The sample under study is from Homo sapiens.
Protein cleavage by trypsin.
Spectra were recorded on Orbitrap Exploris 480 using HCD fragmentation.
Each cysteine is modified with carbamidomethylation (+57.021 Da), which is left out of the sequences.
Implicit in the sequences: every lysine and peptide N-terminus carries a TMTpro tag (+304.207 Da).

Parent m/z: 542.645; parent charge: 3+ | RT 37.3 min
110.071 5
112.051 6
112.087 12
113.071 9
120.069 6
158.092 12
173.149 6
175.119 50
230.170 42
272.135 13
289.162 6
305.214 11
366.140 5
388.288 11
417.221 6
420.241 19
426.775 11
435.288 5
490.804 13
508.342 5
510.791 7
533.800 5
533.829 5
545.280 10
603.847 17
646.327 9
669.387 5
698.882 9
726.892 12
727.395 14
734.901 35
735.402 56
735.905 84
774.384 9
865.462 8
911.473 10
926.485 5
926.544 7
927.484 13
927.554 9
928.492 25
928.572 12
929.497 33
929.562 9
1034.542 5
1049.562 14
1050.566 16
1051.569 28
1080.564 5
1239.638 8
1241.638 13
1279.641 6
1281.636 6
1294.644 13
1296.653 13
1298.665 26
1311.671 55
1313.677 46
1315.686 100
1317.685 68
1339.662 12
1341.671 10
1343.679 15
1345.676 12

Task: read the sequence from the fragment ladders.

The precursor sits at m/z 542.645 with charge 3+, so the neutral mass is 1624.913 Da.

y ladder, starting at 19.018 for water plus a proton, read from the C-terminus:
y1 175.119: +156.101 = R
y2 289.162: +114.043 = N
y3 417.221: +128.059 = Q
y4 545.280: +128.059 = Q
y5 646.327: +101.047 = T
y6 774.384: +128.057 = Q
MH+ - last y ion: 851.54 = possibly D + K(+304.21), after taking off the terminal +304.21 (order not shown)

Result: <gap 851.54>QTQQNR, incomplete where a mass is shown.

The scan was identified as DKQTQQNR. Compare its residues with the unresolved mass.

The gap of 851.54 is [TMTpro]-DK[TMTpro], calculated 851.536.
The peptide's calculated mass is 1624.914 Da.

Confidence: secure
Explained peaks: {"R-NH3 immonium": 112.087, "y1-NH3": 158.092, "y1": 175.119, "y2-NH3": 272.135, "y2": 289.162, "whole tag": 305.214, "y3": 417.221, "b1": 420.241, "b2^2+": 426.775, "b3^2+": 490.804, "y4": 545.280, "y7^2+": 603.847, "y5": 646.327, "b6^2+": 669.387, "y6": 774.384}